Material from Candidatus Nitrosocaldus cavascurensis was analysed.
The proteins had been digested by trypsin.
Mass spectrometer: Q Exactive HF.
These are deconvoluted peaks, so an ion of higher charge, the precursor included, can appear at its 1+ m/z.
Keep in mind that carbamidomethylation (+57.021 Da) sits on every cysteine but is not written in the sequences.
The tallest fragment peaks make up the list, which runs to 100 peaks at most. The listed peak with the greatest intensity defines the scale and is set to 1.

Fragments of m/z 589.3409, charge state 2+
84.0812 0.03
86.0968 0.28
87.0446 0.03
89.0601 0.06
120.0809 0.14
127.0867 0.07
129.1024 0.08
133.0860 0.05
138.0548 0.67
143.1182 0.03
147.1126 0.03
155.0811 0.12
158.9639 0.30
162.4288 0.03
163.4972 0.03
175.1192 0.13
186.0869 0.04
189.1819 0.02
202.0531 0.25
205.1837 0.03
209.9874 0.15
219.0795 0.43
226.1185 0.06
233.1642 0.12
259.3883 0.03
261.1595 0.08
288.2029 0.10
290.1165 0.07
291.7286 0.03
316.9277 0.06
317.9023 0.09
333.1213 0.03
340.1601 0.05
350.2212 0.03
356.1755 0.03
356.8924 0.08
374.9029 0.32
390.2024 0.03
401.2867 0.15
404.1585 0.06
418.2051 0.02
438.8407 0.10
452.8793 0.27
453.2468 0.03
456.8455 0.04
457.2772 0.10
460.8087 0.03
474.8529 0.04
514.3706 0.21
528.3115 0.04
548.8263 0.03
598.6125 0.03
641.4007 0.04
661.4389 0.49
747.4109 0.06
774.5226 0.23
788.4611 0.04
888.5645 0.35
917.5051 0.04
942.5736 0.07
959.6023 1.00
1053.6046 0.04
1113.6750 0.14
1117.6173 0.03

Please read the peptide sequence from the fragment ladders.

Precursor at m/z 589.3409 and 2+, hence neutral mass 1176.667 Da.

y ladder (C-terminus first), start = water + proton (19.018):
y1 175.1192: +156.1014 = R
y2 288.2029: +113.0837 = L/I
y3 401.2867: +113.0838 = L/I
y4 514.3706: +113.0839 = L/I
y5 661.4389: +147.0683 = F
y6 774.5226: +113.0837 = L/I
y7 888.5645: +114.0419 = N
y8 959.6023: +71.0378 = A
Last y ion to whole peptide (MH+): 218.07 = a gap (could be A + M(+15.99), or M + S, in either order)

The b-ion series, read from the N-terminus, with a start of 1.007 (one proton):
b2 219.0795: +218.0722 = a gap (could be A + M(+15.99), or M + S, in either order)
b3 290.1165: +71.0370 = A
b4 404.1585: +114.0420 = N

Result: [gap 218.0722]ANLFLLLR, incomplete where a mass is shown. Mass does not tell L from I, so L stands for either.

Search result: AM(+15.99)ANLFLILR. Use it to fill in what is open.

AM(+15.99) weighs 218.073, for the gap of 218.0722.
Peptide mass: 1176.669 Da (calculated).

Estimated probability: 0.99
Peak labels: 86.0968 imm(L/I), 120.0809 imm(F), 155.0811 b_2-CH4SO, 175.1192 y_1, 186.0869 int AN, 219.0795 b_2, 226.1185 b_3-CH4SO, 233.1642 int LF-CO, 261.1595 int LF, 288.2029 y_2, 290.1165 b_3, 333.1213 int M(+15.99)AN, 340.1601 b_4-CH4SO, 401.2867 y_3, 404.1585 b_4, 453.2468 b_5-CH4SO, 514.3706 y_4, 661.4389 y_5, 774.5226 y_6, 888.5645 y_7, 942.5736 y_8-NH3, 959.6023 y_8